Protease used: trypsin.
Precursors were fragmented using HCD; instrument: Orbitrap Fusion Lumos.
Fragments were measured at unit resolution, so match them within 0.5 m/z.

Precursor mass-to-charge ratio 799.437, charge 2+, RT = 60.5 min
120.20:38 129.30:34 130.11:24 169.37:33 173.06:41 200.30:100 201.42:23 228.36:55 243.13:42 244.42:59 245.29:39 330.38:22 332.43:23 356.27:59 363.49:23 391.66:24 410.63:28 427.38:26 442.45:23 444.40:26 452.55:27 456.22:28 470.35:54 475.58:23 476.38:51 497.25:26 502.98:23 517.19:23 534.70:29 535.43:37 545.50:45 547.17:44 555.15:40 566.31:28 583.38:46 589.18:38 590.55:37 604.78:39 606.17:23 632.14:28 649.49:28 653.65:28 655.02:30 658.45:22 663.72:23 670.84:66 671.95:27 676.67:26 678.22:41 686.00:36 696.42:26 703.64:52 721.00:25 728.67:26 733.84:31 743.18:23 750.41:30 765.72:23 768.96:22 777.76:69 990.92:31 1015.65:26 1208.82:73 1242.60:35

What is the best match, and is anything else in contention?
NIQNILAQNLSGGQK (secure)

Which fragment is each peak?
a2 (200.30); b2 (228.36); y3 (332.43); b3 (356.27); a4 (442.45); b4 (470.35); y5 (476.38); b5-NH3 (566.31); b5 (583.38); y6 (589.18); y13^2 (686.00); b6 (696.42); y7 (703.64); b7-NH3 (750.41); y10 (1015.65); y12 (1242.60)

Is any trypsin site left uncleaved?
No missed cleavages.

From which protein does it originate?
ABC-type organic anion transporter ABCA8B (Abca8b, Q8K440), residues 607 to 621.

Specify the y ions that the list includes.
y3, y5, y6, y7, y10, y12 and y13.

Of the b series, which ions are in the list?
b2, b3, b4, b5 and b6.